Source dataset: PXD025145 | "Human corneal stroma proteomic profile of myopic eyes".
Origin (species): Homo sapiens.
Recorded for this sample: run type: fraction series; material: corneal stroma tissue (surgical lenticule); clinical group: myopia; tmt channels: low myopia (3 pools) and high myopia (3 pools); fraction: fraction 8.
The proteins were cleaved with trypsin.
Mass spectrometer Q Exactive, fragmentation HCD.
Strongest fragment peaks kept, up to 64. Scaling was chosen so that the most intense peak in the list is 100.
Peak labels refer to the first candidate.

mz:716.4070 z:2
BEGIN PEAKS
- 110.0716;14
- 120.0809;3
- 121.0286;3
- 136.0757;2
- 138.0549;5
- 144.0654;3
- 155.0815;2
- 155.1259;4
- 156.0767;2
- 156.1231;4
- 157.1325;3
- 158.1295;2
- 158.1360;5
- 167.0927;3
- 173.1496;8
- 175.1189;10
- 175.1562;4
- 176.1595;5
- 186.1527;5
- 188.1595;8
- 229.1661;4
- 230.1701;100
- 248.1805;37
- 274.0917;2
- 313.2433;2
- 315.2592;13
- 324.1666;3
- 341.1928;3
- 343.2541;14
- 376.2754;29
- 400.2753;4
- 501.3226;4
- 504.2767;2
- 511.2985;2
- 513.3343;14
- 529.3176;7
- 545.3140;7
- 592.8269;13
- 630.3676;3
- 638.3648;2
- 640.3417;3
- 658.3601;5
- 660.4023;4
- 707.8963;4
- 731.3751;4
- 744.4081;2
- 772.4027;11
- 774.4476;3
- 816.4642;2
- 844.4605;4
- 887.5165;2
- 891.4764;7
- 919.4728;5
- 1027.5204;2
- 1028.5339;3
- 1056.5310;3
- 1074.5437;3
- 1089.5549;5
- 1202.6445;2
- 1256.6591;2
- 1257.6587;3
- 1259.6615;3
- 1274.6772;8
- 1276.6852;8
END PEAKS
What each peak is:
  110.0716 Imm-H
  120.0809 Imm-F
  230.1701 tag ion
  315.2592 a1
  343.2541 b1
  376.2754 y1
  400.2753 b2
  501.3226 a3
  513.3343 y2
  529.3176 b3
  630.3676 a4
  658.3601 b4
  660.4023 y3
  707.8963 prec-NH3 2+
  744.4081 a5
  772.4027 b5
  774.4476 y4
  891.4764 a6
  919.4728 b6
  1028.5339 a7
  1056.5310 b7
  1089.5549 y7
Peptide: (tmt)-LGEQ(deam)NFHK(tmt) (good, 90%)
Modified residues: a TMT 6/10/11-plex tag on the N-terminus, deamidation on Q4 and a TMT 6/10/11-plex tag on K8